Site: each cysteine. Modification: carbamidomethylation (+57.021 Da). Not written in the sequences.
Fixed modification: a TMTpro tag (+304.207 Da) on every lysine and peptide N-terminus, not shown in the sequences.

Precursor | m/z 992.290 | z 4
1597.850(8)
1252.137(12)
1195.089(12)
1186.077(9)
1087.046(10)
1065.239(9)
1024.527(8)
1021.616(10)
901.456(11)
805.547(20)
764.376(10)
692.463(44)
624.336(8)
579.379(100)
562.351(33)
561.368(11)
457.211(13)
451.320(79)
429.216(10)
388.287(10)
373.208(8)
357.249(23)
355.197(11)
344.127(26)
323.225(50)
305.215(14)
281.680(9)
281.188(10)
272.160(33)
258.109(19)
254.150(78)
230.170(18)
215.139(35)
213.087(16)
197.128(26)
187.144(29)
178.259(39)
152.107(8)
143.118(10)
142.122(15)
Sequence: LTGLTSSIPDMILGHLFSQEELSGNSELIQK
Estimated confidence: 60%
Peak annotations:
  254.150 internal TGL-H2O
  272.160 internal TGL
  281.680 y2-NH3++
  305.215 whole tag
  344.127 internal PDM
  373.208 internal TGLT
  451.320 y1
  457.211 internal IPDM
  561.368 y2-H2O
  562.351 y2-NH3
  579.379 y2
  692.463 y3
  805.547 y4
  1021.616 y6

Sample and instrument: Species sampled: Mus musculus. Conditions of this sample: material: heart. The digestion used trypsin. MS instrument: Orbitrap Fusion Lumos | fragmentation: HCD.